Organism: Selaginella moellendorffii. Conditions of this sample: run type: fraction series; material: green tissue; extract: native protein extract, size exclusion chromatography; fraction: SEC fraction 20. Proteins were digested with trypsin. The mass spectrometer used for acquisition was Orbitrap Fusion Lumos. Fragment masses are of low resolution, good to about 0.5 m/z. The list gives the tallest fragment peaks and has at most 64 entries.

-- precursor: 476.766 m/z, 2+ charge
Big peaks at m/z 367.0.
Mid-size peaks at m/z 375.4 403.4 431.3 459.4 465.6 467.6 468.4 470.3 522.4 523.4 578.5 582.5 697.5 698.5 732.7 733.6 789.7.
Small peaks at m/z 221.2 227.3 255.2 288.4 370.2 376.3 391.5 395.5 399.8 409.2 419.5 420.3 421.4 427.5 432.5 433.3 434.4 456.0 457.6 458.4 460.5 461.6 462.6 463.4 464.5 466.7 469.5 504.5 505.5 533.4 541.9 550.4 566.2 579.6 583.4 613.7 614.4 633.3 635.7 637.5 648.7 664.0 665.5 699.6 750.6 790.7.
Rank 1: YGPIFSLR
Probability correct: 0.99
Mods: none | Chemical formula: C46H69N11O11 | Theoretical neutral mass: 951.5178 Da | Cleavages seen: 5 of 7 | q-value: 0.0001
Fragment annotation: 221.2 = b2, 288.4 = y2, 367.0 = y6++, 375.4 = y3, 376.3 = y3 13C, 403.4 = a4, 431.3 = b4, 432.5 = b4 13C, 505.5 = y4-NH3, 522.4 = y4, 523.4 = y4 13C, 578.5 = b5, 579.6 = b5 13C, 665.5 = b6, 732.7 = y6, 733.6 = y6 13C, 750.6 = a7, 789.7 = y7, 790.7 = y7 13C